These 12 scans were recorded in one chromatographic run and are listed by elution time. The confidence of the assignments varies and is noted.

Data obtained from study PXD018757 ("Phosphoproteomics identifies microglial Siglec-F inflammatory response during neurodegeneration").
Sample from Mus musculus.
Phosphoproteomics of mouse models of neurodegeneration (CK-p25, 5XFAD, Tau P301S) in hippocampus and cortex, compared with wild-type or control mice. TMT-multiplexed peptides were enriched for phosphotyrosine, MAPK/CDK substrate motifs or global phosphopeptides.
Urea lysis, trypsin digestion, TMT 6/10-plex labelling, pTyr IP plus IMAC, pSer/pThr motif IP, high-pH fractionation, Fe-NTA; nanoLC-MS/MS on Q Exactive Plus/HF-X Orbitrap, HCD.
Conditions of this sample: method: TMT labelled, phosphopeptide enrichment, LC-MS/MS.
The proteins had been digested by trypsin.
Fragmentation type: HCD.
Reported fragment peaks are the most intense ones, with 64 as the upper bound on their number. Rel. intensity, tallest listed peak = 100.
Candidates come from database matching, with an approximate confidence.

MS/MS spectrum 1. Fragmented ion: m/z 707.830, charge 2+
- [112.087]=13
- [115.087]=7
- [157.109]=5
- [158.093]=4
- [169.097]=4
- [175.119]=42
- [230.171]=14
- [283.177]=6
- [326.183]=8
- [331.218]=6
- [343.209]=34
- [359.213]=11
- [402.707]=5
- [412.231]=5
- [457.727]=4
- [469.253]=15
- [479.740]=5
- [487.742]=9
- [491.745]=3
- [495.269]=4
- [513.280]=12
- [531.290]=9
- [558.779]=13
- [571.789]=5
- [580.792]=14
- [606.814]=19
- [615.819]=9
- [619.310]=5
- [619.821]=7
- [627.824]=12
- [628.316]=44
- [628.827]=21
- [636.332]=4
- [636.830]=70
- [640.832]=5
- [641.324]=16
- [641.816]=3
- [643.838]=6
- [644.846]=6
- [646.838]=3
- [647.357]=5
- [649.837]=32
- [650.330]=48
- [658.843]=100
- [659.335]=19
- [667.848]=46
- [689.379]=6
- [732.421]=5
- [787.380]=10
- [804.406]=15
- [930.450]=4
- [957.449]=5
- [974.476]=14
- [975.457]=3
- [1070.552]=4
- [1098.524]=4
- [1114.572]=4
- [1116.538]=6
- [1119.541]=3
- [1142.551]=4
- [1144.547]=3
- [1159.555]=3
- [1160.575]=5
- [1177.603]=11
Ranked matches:
1. (+229.16)-ESSRDTS(+79.97)PAR	0.98
Chemical formula: C50[13C]4H93N17[15N]O24P
Assignments: 658.843 prec-98^2; 175.119 y1; 343.209 y3; 804.406 b5; 974.476 b7-98; 230.171 intact tag; 112.087 imm(R-17); 513.280 y5-98; 359.213 b1; 787.380 b5-17; 487.742 b7-98^2; 326.183 y3-17; 331.218 a1; 689.379 b4; 402.707 b5^2; 157.109 y1-18; 571.789 b9-98^2; 479.740 y9-98^2; 412.231 y4-98; 169.097 PA internal; 158.093 y1-17

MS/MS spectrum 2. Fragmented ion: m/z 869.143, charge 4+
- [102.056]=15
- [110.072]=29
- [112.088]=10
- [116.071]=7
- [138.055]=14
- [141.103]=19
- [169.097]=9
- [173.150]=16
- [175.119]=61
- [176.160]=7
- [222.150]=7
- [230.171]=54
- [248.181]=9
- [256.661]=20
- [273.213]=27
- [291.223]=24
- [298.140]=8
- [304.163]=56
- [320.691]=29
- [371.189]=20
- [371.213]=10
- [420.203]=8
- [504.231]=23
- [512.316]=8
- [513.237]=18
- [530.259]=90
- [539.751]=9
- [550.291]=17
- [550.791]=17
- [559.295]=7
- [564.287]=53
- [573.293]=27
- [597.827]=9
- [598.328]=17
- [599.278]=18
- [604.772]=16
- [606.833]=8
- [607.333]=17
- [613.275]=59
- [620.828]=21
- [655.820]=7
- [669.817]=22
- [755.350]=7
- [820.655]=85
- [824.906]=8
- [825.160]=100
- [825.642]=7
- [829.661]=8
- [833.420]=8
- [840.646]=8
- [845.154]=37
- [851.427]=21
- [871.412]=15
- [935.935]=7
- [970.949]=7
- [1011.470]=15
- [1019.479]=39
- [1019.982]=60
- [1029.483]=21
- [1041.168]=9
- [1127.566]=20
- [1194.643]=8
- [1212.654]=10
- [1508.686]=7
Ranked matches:
1. (+229.16)-GRS(+79.97)QEGTAEIPAEC(+57.02)QEEHSK(+229.16)T(+79.97)PEER	0.75
2. (+229.16)-GRS(+79.97)QEGTAEIPAEC(+57.02)QEEHS(+79.97)K(+229.16)TPEER	0.15
The peaks do not settle the modification site.
Assignments, assuming the first: 530.259 y4; 175.119 y1; 1019.982 y15-98^2 13C; 613.275 b9^2; 304.163 y2; 230.171 intact tag; 564.287 b9-98^2; 1019.479 y15-98^2; 110.072 imm(H); 320.691 b4-98^2; 504.231 b7-18^2; 669.817 b10^2; 620.828 b10-98^2; 256.661 b3-98^2; 1127.566 b9-98; 141.103 PA-28 internal; 513.237 b7^2; 102.056 imm(E); 112.088 imm(R-17); 597.827 y8-98^2; 539.751 b8-18^2; 169.097 PA internal; 1194.643 y8-98; 512.316 b3-98; 298.140 PAE internal; 970.949 y14-98^2; 222.150 b2^2

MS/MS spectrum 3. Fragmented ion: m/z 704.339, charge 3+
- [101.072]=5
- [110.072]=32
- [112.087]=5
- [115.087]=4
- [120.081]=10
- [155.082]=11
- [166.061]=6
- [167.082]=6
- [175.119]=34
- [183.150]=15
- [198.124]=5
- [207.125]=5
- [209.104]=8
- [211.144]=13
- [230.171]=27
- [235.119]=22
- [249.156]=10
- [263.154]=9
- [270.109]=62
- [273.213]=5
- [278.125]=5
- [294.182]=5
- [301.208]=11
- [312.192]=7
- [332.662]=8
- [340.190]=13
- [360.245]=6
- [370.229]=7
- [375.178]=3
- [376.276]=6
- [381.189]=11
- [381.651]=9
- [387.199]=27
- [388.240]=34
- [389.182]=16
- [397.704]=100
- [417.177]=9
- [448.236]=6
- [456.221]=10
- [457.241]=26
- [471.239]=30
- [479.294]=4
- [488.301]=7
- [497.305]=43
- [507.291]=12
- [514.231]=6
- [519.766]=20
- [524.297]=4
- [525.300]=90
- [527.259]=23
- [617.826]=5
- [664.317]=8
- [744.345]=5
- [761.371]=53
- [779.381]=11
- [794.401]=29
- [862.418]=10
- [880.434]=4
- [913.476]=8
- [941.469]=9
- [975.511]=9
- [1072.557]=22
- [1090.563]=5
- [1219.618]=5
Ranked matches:
1. (+229.16)-ASHPGDFPLTPHAS(+79.97)PDR	0.99
Chemical formula: C87[13C]4H137N25[15N]O30P
Assignments: 397.704 b6^2; 525.300 b3; 270.109 PGD internal; 761.371 y7-98; 497.305 a3; 388.240 b2; 175.119 y1; 110.072 imm(H); 471.239 b7^2; 794.401 b6; 387.199 y3; 230.171 intact tag; 527.259 y5-98; 235.119 HP internal; 1072.557 y10-98; 519.766 b8^2; 183.150 PL-28 internal; 340.190 b5^2; 211.144 PL internal; 507.291 b3-18; 155.082 PG internal; 301.208 b1; 381.189 y7-98^2; 456.221 y4-98; 862.418 y8-98; 120.081 imm(F); 975.511 y9-98; 941.469 b7; 381.651 y6^2; 263.154 b3^2; 417.177 PGDF internal; 664.317 y6-98; 332.662 y6-98^2; 913.476 a7; 209.104 HA internal; 370.229 b2-18; 312.192 PLT internal; 514.231 PGDFP internal; 360.245 a2; 112.087 imm(R-17); 207.125 HP-28 internal; 617.826 b10-18^2; 273.213 a1; 1219.618 y11-98; 294.182 PLT-18 internal

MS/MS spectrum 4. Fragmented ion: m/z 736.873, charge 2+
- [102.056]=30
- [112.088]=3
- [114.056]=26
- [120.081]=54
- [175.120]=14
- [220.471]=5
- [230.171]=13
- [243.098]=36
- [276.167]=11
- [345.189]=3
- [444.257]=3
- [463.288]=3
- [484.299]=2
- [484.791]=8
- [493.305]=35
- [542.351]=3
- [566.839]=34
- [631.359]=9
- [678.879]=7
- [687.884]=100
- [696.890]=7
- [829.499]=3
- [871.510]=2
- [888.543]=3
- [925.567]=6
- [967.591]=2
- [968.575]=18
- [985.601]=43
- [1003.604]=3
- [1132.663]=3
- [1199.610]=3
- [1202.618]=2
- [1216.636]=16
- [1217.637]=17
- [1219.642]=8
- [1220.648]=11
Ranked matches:
1. (+42.01)-AEFPSK(+229.16)VS(+79.97)TR	0.75
2. (+42.01)-AEFPS(+79.97)K(+229.16)VSTR	0.20
The peaks do not settle the modification site.
Assignments, assuming the first: 687.884 prec-98^2; 120.081 imm(F); 985.601 y7-98; 243.098 b2; 493.305 y7-98^2; 566.839 y8-98^2; 102.056 imm(E); 114.056 b1; 175.120 y1; 230.171 intact tag; 276.167 y2; 631.359 y9-98^2; 345.189 y3-98; 444.257 y4-98; 888.543 y6-98; 542.351 PSK(+229.16) internal; 1132.663 y8-98; 112.088 imm(R-17)

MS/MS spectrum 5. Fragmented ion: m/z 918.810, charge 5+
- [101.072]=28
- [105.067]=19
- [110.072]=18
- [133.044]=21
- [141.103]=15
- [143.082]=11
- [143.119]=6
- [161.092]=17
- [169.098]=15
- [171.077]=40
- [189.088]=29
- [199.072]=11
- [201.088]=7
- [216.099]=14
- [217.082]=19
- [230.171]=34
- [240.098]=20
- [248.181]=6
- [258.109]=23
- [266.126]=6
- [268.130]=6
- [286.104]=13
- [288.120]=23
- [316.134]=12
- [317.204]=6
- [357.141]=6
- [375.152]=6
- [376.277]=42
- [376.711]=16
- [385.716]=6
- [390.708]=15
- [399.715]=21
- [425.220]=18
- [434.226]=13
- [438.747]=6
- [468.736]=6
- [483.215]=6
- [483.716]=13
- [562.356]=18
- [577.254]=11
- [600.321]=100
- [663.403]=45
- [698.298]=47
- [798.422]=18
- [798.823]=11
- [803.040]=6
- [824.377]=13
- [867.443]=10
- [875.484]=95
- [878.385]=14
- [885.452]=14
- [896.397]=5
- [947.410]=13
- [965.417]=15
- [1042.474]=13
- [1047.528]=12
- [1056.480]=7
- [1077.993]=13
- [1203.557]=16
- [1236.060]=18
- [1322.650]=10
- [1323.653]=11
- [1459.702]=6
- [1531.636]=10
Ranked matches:
1. (+229.16)-SVS(+79.97)DPTSC(+57.02)TSSEAVSTSQPAM(+15.99)AAC(+57.02)QHQHSSTGDPDTWK(+229.16)	0.90
Chemical formula: C178[13C]8H292N51[15N]2O74PS3
Assignments: 600.321 b4-98; 875.484 y5; 698.298 b4; 663.403 y3; 376.277 y1; 171.077 TS-18 internal; 230.171 intact tag; 189.088 TS internal; 101.072 imm(Q); 288.120 SEA internal; 133.044 imm(C(cam)); 217.082 SE internal; 110.072 imm(H); 562.356 y2; 798.422 b6-98; 161.092 TS-28 internal; 169.098 PA internal; 965.417 b7-18; 141.103 PA-28 internal; 878.385 b6-18; 216.099 SQ internal; 885.452 b7-98; 1077.993 y17^2; 1042.474 y16^2; 316.134 PAM(+15.99) internal; 1047.528 y7; 199.072 SE-18 internal; 1323.653 y10 13C; 143.082 AA internal; 1322.650 y10; 201.088 EA internal; 266.126 QH internal; 1459.702 y11; 317.204 b1; 375.152 SSEA internal; 896.397 b6

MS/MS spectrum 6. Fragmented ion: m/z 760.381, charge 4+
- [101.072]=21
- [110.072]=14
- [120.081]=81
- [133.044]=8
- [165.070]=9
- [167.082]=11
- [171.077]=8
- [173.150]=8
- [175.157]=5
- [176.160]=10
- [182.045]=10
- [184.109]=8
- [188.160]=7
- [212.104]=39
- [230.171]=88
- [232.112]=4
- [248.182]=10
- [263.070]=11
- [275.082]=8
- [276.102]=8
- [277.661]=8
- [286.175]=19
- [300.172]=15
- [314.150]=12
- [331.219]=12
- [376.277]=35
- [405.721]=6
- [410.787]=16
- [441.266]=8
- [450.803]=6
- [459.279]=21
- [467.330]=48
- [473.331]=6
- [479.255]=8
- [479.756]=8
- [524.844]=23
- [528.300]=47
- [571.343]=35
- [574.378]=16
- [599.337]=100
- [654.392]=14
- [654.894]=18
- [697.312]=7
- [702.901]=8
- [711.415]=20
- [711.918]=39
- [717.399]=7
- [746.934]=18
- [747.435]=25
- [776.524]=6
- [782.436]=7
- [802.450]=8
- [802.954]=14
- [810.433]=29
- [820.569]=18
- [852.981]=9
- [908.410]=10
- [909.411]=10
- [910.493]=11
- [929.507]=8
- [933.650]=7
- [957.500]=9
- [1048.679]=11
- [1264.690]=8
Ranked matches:
1. (+229.16)-TQS(+79.97)APNFTDM(+15.99)QANC(+57.02)VDISK(+229.16)K(+229.16)	0.99
Chemical formula: C117[13C]12H212N30[15N]3O44PS2
Assignments: 599.337 b4-98; 230.171 intact tag; 120.081 imm(F); 467.330 y4^2; 528.300 b3-98; 212.104 PN internal; 376.277 y1; 810.433 b6-98; 747.435 y9^2 13C; 524.844 y5^2; 101.072 imm(Q); 459.279 b2; 711.415 y8^2; 820.569 y3; 746.934 y9^2; 654.894 y7^2 13C; 410.787 y3^2; 574.378 y6^2; 654.392 y7^2; 802.954 y10-17^2 13C; 331.219 b1; 1048.679 y5; 263.070 DM(+15.99) internal; 909.411 b6 13C; 908.410 b6; 957.500 b7-98; 133.044 imm(C(cam)); 276.102 M(+15.99)Q internal; 702.901 y8-17^2; 802.450 y10-17^2; 184.109 PN-28 internal; 275.082 NC(+57.02) internal; 441.266 b2-18; 933.650 y4; 697.312 b4

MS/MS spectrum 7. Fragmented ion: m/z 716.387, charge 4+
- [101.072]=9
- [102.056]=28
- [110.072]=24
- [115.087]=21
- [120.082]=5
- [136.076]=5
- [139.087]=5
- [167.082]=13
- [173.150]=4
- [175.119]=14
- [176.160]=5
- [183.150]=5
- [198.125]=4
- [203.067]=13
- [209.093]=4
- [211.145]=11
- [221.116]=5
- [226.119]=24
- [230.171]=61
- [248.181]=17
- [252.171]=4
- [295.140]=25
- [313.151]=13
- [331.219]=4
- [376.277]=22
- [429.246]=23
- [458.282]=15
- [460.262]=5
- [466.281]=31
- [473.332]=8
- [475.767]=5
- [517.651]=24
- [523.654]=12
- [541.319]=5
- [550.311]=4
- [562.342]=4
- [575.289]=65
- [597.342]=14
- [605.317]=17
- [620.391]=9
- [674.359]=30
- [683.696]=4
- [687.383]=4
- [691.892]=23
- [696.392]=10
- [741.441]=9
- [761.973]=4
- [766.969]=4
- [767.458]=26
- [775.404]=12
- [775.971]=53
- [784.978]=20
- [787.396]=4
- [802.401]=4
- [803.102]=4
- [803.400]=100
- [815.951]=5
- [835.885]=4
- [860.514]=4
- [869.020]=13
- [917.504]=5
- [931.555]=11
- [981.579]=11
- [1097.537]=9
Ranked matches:
1. (+229.16)-TEDVEPQSVPLLARS(+79.97)PSTNRK(+229.16)	0.80
2. (+229.16)-TEDVEPQS(+79.97)VPLLARSPSTNRK(+229.16)	0.10
The peaks do not settle the modification site.
Assignments, assuming the first: 803.400 b5; 575.289 b3; 230.171 intact tag; 775.971 y12-98^2; 466.281 y6^2; 674.359 b4; 102.056 imm(E); 295.140 PQS-18 internal; 226.119 PQ internal; 691.892 prec-98^4; 376.277 y1; 313.151 PQS internal; 869.020 y14-98^2; 775.404 a5; 981.579 y16-98^2; 211.145 PL internal; 931.555 y6; 101.072 imm(Q); 1097.537 b8-18; 183.150 PL-28 internal; 460.262 b2; 815.951 y12-18^2; 917.504 b15-98^2; 550.311 y12^3; 198.125 PQ-28 internal; 687.383 y16^3; 331.219 b1

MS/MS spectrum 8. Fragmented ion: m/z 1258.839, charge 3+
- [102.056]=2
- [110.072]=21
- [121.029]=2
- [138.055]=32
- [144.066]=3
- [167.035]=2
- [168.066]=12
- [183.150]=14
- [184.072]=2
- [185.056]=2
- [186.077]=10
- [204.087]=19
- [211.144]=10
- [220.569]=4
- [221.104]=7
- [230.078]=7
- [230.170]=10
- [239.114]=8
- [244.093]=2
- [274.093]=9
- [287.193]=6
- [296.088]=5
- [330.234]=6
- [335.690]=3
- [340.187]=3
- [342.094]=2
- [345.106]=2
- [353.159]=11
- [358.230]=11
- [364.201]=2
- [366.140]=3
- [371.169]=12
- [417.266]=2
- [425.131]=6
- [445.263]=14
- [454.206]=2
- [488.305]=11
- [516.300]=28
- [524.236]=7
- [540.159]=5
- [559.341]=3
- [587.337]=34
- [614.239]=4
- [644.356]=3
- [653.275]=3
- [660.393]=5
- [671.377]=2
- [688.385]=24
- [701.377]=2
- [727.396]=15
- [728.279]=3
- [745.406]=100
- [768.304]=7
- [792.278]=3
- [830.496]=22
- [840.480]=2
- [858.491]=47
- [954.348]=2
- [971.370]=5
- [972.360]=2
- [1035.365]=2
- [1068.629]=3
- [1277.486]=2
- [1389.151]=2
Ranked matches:
1. (+229.16)-GASAATGIPLES(+79.97)DEDSNDNDNDLENENC(+57.02)M(+15.99)HTN	0.50
2. (+229.16)-GASAATGIPLESDEDS(+79.97)NDNDNDLENENC(+57.02)M(+15.99)HTN	0.40
The peaks do not settle the modification site.
Assignments, assuming the first: 745.406 b7; 858.491 b8; 587.337 b5; 516.300 b4; 688.385 b6; 830.496 a8; 110.072 imm(H); 727.396 b7-18; 445.263 b3; 183.150 IP-28 internal; 371.169 y3; 353.159 y3-18; 488.305 a4; 358.230 b2; 230.170 intact tag; 211.144 IP internal; 239.114 HT internal; 230.078 ND internal; 221.104 HT-18 internal; 287.193 b1; 330.234 a2; 660.393 a6; 971.370 y8-64; 614.239 y5-64; 559.341 a5; 1068.629 b10; 340.187 PLE internal; 728.279 y6-64; 792.278 y6; 840.480 b8-18; 1277.486 y10; 345.106 DND internal; 1035.365 y8; 454.206 y4-64; 417.266 a3; 102.056 imm(E); 244.093 EN internal

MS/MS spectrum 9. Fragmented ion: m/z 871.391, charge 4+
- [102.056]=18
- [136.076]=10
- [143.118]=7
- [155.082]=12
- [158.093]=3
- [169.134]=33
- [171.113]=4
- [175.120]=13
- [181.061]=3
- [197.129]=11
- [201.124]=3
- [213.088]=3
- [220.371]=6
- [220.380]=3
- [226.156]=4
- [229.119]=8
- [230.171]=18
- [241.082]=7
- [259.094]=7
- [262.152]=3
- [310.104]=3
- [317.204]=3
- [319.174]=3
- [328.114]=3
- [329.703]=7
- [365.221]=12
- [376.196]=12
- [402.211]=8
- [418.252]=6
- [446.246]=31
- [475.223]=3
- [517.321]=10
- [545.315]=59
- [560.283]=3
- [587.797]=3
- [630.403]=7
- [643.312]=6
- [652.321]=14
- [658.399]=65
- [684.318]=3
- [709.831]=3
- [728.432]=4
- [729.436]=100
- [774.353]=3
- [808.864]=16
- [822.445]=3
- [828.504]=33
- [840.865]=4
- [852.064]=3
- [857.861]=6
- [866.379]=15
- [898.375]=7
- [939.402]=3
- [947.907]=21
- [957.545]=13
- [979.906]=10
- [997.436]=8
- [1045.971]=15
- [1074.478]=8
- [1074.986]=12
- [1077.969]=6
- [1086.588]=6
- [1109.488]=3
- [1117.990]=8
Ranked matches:
1. (+229.16)-SEVIAVEESGPVYDS(+79.97)EDELEESRGTM(+15.99)GSR	0.85
2. (+229.16)-SEVIAVEESGPVYDSEDELEES(+79.97)RGTM(+15.99)GSR	0.05
The peaks do not settle the modification site.
Chemical formula: C137[13C]4H226N36[15N]O61PS
Assignments, assuming the first: 729.436 b5; 658.399 b4; 545.315 b3; 828.504 b6; 169.134 PV-28 internal; 446.246 b2; 102.056 imm(E); 230.171 intact tag; 652.321 y12-64^2; 957.545 b7; 175.120 y1; 155.082 GP internal; 197.129 PV internal; 979.906 y17-98^2; 517.321 a3; 136.076 imm(Y); 229.119 EV internal; 402.211 y4-64; 259.094 EE internal; 241.082 EE-18 internal; 143.118 AV-28 internal; 630.403 a4; 898.375 y16-98^2; 418.252 a2; 1077.969 y19-98^2; 1086.588 b8; 171.113 AV internal; 840.865 y15-98^2; 158.093 y1-17; 684.318 y12^2; 201.124 EV-28 internal; 262.152 y2; 560.283 y6-64; 317.204 b1; 475.223 PVYD internal; 319.174 y3

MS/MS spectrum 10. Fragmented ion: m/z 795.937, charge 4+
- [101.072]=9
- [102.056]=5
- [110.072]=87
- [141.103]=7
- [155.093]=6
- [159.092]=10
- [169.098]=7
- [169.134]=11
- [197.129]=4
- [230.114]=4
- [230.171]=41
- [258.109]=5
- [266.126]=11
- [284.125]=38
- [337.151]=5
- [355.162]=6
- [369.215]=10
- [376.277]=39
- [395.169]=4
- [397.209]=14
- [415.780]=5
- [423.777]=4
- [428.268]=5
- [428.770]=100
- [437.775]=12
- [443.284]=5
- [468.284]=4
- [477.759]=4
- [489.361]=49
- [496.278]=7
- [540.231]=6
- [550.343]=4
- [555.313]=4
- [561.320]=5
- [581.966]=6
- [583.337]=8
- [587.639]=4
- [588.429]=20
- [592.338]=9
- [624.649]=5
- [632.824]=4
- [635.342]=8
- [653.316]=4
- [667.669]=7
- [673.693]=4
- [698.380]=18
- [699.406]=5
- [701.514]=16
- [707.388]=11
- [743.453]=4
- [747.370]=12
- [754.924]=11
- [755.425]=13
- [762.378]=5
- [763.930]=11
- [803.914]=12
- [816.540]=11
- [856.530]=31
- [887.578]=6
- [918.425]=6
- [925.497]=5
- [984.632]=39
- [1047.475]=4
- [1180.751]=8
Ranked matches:
1. (+229.16)-GEK(+229.16)T(+79.97)PPDTELHQEPVPADLVLK(+229.16)	0.99
Chemical formula: C131[13C]12H234N30[15N]3O45P
Assignments: 428.770 b4-98^2; 110.072 imm(H); 489.361 y2; 230.171 intact tag; 376.277 y1; 984.632 y7; 284.125 PAD internal; 856.530 b4-98; 588.429 y3; 698.380 b9-98^2; 701.514 y4; 397.209 PADL internal; 755.425 b10-98^2 13C; 803.914 b10^2; 747.370 b9^2; 816.540 y5; 266.126 HQ internal; 754.924 b10-98^2; 169.134 PV-28 internal; 101.072 imm(Q); 583.337 b7-98^2; 1180.751 y9; 169.098 PA internal; 667.669 b13^3; 141.103 PA-28 internal; 496.278 PADLV internal; 540.231 PPDTE internal; 581.966 b11^3; 887.578 y6; 355.162 QEP internal; 624.649 b12^3; 258.109 QE internal; 337.151 QEP-18 internal; 102.056 imm(E); 653.316 PPDTEL internal; 395.169 HQE internal; 197.129 PV internal; 477.759 b4^2; 230.114 QE-28 internal

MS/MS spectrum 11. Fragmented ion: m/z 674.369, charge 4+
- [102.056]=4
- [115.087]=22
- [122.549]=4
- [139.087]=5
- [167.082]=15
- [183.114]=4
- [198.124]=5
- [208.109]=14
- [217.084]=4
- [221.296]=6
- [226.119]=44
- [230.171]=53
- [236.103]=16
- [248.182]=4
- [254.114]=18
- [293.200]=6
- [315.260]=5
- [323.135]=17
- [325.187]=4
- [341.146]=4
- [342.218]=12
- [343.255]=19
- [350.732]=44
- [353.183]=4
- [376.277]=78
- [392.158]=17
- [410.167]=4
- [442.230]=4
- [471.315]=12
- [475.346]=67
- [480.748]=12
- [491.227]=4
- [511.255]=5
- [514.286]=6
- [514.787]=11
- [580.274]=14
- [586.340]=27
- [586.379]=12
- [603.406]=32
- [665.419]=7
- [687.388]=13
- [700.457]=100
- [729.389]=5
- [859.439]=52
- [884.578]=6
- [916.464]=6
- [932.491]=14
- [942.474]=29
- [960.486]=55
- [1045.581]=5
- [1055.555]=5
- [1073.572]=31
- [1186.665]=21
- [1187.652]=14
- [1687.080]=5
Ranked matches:
1. (+229.16)-IQDTGDTILSS(+79.97)PSSVALPQVK(+229.16)	0.35
2. (+229.16)-IQDTGDTILSSPSS(+79.97)VALPQVK(+229.16)	0.30
3. (+229.16)-IQDTGDTILSSPS(+79.97)SVALPQVK(+229.16)	0.25
4. (+229.16)-IQDTGDTILS(+79.97)SPSSVALPQVK(+229.16)	0.05
The peaks do not settle the modification site.
Assignments, assuming the first: 700.457 y4; 376.277 y1; 475.346 y2; 960.486 b7; 230.171 intact tag; 859.439 b6; 350.732 y4^2; 226.119 PQ internal; 603.406 y3; 1073.572 b8; 942.474 b7-18; 586.340 b3; 1186.665 b9; 343.255 b1; 932.491 a7; 687.388 b4; 342.218 y4-17^2; 586.379 y3-17; 471.315 b2; 884.578 y6; 1045.581 a8; 198.124 PQ-28 internal; 1055.555 b8-18; 315.260 a1; 442.230 PSSVA internal; 325.187 PQV internal; 217.084 DT internal

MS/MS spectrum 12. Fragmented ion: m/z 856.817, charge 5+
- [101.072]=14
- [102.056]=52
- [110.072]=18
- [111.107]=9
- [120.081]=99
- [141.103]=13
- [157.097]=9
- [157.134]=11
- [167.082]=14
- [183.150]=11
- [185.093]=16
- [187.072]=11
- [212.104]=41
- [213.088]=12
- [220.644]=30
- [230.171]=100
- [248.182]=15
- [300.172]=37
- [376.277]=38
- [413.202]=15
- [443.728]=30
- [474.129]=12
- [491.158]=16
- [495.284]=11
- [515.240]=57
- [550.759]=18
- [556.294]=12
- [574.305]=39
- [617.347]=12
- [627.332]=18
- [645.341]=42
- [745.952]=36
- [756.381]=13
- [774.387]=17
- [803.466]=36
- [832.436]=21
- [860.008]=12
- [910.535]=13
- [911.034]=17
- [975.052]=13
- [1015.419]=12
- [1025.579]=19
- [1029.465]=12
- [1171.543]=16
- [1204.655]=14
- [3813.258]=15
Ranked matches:
1. (+229.16)-GAESAES(+79.97)ADAAIM(+15.99)NNDPNFTETIDESK(+229.16)K(+229.16)EWLI	0.90
Chemical formula: C173[13C]12H291N41[15N]3O67PS
Assignments: 230.171 intact tag; 120.081 imm(F); 102.056 imm(E); 645.341 b5; 574.305 b4; 803.466 y9^2; 745.952 y8^2; 1025.579 y13^2; 627.332 b5-18; 911.034 y11^2 13C; 774.387 b6; 1171.543 b11-98; 491.158 M(+15.99)NND internal; 1204.655 y16^2; 910.535 y11^2; 756.381 b6-18; 975.052 y12^2; 1029.465 b9-98; 860.008 y10^2; 617.347 a5; 556.294 b4-18